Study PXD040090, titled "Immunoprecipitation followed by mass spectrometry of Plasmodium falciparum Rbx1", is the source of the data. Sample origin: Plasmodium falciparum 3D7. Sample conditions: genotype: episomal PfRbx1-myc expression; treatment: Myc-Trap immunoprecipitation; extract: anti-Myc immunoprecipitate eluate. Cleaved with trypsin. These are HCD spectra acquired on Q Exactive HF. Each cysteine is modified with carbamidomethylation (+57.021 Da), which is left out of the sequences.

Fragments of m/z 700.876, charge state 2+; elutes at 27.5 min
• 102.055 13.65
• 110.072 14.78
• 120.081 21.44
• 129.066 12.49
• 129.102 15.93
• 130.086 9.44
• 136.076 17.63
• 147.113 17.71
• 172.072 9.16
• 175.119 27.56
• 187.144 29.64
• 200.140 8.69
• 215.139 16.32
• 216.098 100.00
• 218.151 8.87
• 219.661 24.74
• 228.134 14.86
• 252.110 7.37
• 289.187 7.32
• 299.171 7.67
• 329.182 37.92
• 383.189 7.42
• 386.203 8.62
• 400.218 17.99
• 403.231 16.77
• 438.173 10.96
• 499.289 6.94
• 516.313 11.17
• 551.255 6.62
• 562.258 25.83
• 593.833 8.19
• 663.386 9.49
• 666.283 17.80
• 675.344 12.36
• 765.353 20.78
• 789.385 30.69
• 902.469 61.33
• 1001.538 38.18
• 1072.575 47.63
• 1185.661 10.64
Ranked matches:
* TNIAVLNLGTNDR	99%
Modified residues: none
Calculated monoisotopic mass: 1399.7419 Da
Explained intensity: 59%
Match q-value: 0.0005
Protein: Hydroxymethyldihydropterin pyrophosphokinase-dihydropteroate synthase (PF3D7_0810800, Q8IAU3)
Protein positions: 15-27
Organism: Plasmodium falciparum
Precursor neutral mass: 1399.737 Da
Assigned peaks:
175.119: y1
200.140: int NI-CO
216.098: b2
228.134: int NI
299.171: int NIA
329.182: b3
383.189: b4-NH3
386.203: int NLGT
400.218: b4
499.289: b5
562.258: y5
675.344: y6
789.385: y7
902.469: y8
1001.538: y9
1072.575: y10
1185.661: y11